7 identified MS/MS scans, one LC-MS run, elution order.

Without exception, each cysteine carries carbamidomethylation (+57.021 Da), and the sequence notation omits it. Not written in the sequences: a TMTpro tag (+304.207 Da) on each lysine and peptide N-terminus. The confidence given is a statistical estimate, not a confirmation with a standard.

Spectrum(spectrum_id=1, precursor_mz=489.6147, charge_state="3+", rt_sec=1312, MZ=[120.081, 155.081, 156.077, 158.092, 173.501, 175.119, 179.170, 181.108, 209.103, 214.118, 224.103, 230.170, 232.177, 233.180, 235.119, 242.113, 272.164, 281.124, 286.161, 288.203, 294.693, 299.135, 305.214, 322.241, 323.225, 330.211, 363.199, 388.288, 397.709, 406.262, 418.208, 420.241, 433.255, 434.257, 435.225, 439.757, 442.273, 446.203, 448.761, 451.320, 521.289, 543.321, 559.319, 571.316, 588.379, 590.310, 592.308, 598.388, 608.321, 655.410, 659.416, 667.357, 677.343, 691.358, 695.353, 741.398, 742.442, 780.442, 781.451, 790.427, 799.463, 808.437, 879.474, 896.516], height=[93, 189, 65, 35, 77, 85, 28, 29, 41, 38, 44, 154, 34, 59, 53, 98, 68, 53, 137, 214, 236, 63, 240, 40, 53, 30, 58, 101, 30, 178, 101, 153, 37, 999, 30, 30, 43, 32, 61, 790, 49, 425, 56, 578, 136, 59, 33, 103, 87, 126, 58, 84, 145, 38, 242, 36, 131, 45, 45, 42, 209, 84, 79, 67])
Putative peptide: EHPGSGFK, very high
Calculated mass: 1465.8175 Da | Precursor error: +3.3 ppm
Labelled peaks:
  120.081 immonium F
  155.081 int. PG
  224.103 int. PGS-H2O
  235.119 int. HP
  242.113 int. PGS
  286.161 b2²⁺
  299.135 int. PGSG
  305.214 tag ion
  363.199 b4²⁺
  397.709 b5-H2O²⁺
  406.262 a1
  434.257 b1
  435.225 b6²⁺
  439.757 y6-H2O²⁺
  446.203 int. PGSGF
  448.761 y6²⁺
  451.320 y1
  543.321 a2
  571.316 b2
  598.388 y2
  655.410 y3
  742.442 y4
  781.451 y5-H2O
  799.463 y5
  896.516 y6

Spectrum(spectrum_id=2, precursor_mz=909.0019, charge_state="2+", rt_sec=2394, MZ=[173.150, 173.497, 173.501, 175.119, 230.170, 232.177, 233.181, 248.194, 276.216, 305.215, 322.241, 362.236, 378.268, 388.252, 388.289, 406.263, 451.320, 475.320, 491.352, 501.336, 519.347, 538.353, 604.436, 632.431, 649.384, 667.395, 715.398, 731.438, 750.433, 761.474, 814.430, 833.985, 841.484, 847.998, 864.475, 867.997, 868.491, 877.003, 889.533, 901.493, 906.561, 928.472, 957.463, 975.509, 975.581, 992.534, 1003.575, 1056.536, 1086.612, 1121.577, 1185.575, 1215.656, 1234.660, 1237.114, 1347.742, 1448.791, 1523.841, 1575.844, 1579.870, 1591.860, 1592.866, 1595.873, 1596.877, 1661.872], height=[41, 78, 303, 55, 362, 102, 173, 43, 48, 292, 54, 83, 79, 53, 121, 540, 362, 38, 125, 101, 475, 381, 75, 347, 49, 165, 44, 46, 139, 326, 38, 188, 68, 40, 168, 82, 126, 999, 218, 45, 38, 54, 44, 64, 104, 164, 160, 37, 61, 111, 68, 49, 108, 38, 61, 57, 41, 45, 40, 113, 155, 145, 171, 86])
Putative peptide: TLLEQNM(+15.99)ESK, very high
Calculated mass: 1815.9897 Da | Precursor error: -0.3 ppm | Taxon: Rattus norvegicus
Labelled peaks:
  305.215 tag ion
  378.268 a1
  406.263 b1
  451.320 y1
  491.352 a2
  501.336 b2-H2O
  519.347 b2
  538.353 y2
  604.436 a3
  632.431 b3
  649.384 y3-H2O
  667.395 y3
  750.433 y4-CH4SO
  761.474 b4
  814.430 y4
  864.475 y5-CH4SO
  877.003 precursor-CH4SO²⁺
  889.533 b5
  928.472 y5
  975.581 a6
  992.534 y6-CH4SO
  1003.575 b6
  1056.536 y6
  1086.612 b7-CH4SO
  1121.577 y7-CH4SO
  1185.575 y7
  1215.656 b8-CH4SO
  1234.660 y8-CH4SO
  1347.742 y9-CH4SO

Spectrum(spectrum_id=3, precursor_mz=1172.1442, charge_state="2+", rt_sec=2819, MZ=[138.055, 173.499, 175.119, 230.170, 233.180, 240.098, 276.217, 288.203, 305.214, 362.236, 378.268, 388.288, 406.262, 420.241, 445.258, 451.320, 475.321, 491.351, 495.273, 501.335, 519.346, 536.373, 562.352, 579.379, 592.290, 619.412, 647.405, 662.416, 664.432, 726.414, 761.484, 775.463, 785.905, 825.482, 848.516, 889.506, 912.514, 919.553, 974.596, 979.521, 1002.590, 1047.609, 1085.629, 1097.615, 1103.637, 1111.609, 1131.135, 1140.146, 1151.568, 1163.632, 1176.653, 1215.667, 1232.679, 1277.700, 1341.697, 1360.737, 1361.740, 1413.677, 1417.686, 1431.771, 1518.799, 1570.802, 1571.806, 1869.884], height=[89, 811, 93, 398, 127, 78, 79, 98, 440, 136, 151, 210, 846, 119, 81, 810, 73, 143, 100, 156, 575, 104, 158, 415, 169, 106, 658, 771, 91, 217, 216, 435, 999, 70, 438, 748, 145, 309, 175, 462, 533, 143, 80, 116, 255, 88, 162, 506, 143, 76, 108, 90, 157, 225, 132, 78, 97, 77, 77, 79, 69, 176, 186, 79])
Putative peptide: TIQQNITEQASVM(+15.99)QK, very high
Calculated mass: 2342.2761 Da | Precursor error: -1.0 ppm | Taxon: Rattus norvegicus
Labelled peaks:
  305.214 tag ion
  378.268 a1
  406.262 b1
  451.320 y1
  491.351 a2
  501.335 b2-H2O
  519.346 b2
  562.352 y2-NH3
  579.379 y2
  619.412 a3
  647.405 b3
  662.416 y3-CH4SO
  726.414 y3
  761.484 y4-CH4SO
  775.463 b4
  825.482 y4
  848.516 y5-CH4SO
  889.506 b5
  912.514 y5
  919.553 y6-CH4SO
  974.596 a6
  1002.590 b6
  1047.609 y7-CH4SO
  1085.629 b7-H2O
  1103.637 b7
  1111.609 y7
  1140.146 precursor-CH4SO²⁺
  1163.632 precursor-NH3²⁺
  1176.653 y8-CH4SO
  1232.679 b8
  1277.700 y9-CH4SO
  1341.697 y9
  1360.737 b9
  1361.740 b9 iso1
  1431.771 b10
  1518.799 b11

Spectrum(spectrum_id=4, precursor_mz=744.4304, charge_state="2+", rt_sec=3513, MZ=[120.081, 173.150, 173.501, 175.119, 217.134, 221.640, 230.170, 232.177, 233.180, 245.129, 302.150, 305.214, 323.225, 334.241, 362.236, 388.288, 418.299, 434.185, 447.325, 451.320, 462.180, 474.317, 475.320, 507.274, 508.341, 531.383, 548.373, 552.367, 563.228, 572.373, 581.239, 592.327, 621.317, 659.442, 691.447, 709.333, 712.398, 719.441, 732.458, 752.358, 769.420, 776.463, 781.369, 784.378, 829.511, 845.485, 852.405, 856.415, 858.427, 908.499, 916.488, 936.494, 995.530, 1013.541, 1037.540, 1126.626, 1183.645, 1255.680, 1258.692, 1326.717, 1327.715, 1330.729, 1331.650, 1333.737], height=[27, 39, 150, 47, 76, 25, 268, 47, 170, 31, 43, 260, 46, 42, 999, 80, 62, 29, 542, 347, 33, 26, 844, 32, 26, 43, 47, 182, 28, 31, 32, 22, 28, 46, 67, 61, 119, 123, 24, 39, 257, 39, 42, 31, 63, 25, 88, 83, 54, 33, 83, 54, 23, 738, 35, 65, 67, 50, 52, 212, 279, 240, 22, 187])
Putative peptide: GLPFGCTK, very high
Calculated mass: 1486.8463 Da | Precursor error: -0.0 ppm | Taxon: Rattus norvegicus
Labelled peaks:
  120.081 immonium F
  217.134 int. PF-CO
  245.129 int. PF
  302.150 int. PFG
  305.214 tag ion
  334.241 a1
  362.236 b1
  447.325 a2
  451.320 y1
  462.180 int. PFGC
  475.320 b2
  507.274 y6²⁺
  552.367 y2
  563.228 int. PFGCT
  572.373 b3
  691.447 a4
  712.398 y3
  719.441 b4
  769.420 y4
  776.463 b5
  908.499 a6
  916.488 y5
  936.494 b6
  995.530 y6-H2O
  1013.541 y6
  1037.540 b7
  1126.626 y7

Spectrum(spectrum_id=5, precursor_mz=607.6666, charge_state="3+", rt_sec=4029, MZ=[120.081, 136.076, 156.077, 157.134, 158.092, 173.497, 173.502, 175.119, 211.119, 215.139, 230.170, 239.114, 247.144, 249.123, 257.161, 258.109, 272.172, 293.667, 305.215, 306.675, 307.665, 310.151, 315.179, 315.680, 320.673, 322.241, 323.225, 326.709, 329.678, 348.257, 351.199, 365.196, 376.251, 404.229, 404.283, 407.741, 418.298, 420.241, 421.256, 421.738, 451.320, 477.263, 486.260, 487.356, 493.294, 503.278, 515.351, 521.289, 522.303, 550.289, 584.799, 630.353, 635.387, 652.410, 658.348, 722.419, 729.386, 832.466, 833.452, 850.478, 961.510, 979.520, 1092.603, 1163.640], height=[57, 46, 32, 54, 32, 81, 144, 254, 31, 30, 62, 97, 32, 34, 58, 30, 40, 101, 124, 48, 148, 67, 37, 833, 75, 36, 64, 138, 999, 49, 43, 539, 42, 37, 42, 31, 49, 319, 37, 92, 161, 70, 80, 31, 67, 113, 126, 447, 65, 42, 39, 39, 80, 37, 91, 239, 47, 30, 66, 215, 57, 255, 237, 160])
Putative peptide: DTHALEQSLTFVR, very high
Calculated mass: 1819.9753 Da | Precursor error: +1.5 ppm | Taxon: Rattus norvegicus
Labelled peaks:
  120.081 immonium F
  158.092 y1-NH3
  175.119 y1
  211.119 int. TH-CO
  215.139 int. LT
  239.114 int. TH
  247.144 int. FV
  249.123 int. TF
  257.161 y2-NH3
  258.109 int. EQ
  305.215 tag ion
  310.151 int. THA
  320.673 b3-H2O²⁺
  329.678 b3²⁺
  365.196 b4²⁺
  404.229 y3-NH3
  420.241 b1
  421.256 y3
  421.738 b5²⁺
  486.260 b6²⁺
  493.294 a2
  503.278 b2-H2O
  521.289 b2
  522.303 y4
  550.289 b7²⁺
  584.799 b8-H2O²⁺
  630.353 a3
  635.387 y5
  658.348 b3
  722.419 y6
  729.386 b4
  832.466 y7-H2O
  833.452 y7-NH3
  850.478 y7
  961.510 y8-H2O
  979.520 y8
  1092.603 y9
  1163.640 y10

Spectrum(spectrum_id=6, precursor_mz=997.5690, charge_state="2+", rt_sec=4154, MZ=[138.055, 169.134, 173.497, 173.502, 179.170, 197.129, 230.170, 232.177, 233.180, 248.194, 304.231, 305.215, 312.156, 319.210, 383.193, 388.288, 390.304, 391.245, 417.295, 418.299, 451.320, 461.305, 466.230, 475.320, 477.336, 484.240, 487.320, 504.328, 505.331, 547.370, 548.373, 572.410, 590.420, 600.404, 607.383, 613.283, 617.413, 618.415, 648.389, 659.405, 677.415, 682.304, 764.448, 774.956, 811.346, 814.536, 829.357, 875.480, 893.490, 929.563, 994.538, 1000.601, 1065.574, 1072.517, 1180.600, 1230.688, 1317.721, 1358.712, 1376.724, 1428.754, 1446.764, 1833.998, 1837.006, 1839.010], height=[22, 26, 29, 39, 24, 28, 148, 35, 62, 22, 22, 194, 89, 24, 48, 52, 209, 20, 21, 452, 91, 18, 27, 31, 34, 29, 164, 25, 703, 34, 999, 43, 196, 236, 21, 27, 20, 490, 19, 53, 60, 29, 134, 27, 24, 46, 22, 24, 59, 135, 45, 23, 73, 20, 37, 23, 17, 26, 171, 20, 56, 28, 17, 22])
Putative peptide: ISIPVDATESEPK, very high
Calculated mass: 1993.1229 Da | Precursor error: +0.3 ppm | Taxon: Rattus norvegicus
Labelled peaks:
  169.134 int. PV-CO
  197.129 int. PV
  305.215 tag ion
  312.156 int. PVD
  383.193 int. PVDA
  390.304 a1
  418.299 b1
  451.320 y1
  477.336 a2
  484.240 int. PVDAT
  487.320 b2-H2O
  505.331 b2
  548.373 y2
  590.420 a3
  600.404 b3-H2O
  613.283 int. PVDATE
  618.415 b3
  659.405 y3-H2O
  677.415 y3
  764.448 y4
  814.536 b5
  875.480 y5-H2O
  893.490 y5
  929.563 b6
  994.538 y6
  1000.601 b7
  1065.574 y7
  1180.600 y8
  1230.688 b9
  1317.721 b10
  1358.712 y10-H2O
  1376.724 y10
  1428.754 b11-H2O
  1446.764 b11

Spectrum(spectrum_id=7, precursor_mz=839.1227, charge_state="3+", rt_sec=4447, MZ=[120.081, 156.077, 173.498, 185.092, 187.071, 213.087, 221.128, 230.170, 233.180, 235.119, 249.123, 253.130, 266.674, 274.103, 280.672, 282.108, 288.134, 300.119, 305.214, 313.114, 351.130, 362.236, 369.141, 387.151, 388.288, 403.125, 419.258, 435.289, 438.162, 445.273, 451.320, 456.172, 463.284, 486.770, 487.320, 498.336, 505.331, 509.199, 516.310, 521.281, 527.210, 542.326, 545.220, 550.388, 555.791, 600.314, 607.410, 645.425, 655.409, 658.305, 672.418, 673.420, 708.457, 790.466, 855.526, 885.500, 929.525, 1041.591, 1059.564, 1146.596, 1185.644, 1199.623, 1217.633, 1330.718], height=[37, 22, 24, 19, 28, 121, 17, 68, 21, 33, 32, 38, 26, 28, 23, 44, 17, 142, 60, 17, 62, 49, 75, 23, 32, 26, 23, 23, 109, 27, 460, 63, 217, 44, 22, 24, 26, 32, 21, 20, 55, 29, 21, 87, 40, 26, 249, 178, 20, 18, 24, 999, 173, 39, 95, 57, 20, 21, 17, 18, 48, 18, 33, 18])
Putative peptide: GTPIPDSSSALGSGEFTGVK, very high
Calculated mass: 2514.3463 Da | Precursor error: -0.0 ppm | Taxon: Rattus norvegicus
Labelled peaks:
  120.081 immonium F
  185.092 int. PD-CO
  187.071 int. GE
  213.087 int. PD
  221.128 int. FT-CO
  249.123 int. FT
  274.103 int. SGE
  282.108 int. PDS-H2O
  300.119 int. PDS
  305.214 tag ion
  362.236 b1
  387.151 int. PDSS
  419.258 y5-H2O²⁺
  435.289 a2
  445.273 b2-H2O
  451.320 y1
  463.284 b2
  542.326 b3-H2O
  545.220 int. PDSSSA
  550.388 y2
  607.410 y3
  645.425 a4
  655.409 b4-H2O
  673.420 b4
  708.457 y4
  855.526 y5
  885.500 b6
  1041.591 y7
  1059.564 b8
  1146.596 b9
  1185.644 y9
  1199.623 b10-H2O
  1217.633 b10
  1330.718 b11

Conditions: The sample originates from Rattus norvegicus. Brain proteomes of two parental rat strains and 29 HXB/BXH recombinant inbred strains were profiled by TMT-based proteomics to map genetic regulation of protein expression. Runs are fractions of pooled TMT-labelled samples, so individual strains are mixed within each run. Experimental condition: material: whole brain. The protein sample was treated with trypsin for digestion. The peptide ions were fragmented by HCD; the mass spectrometer was Orbitrap Fusion.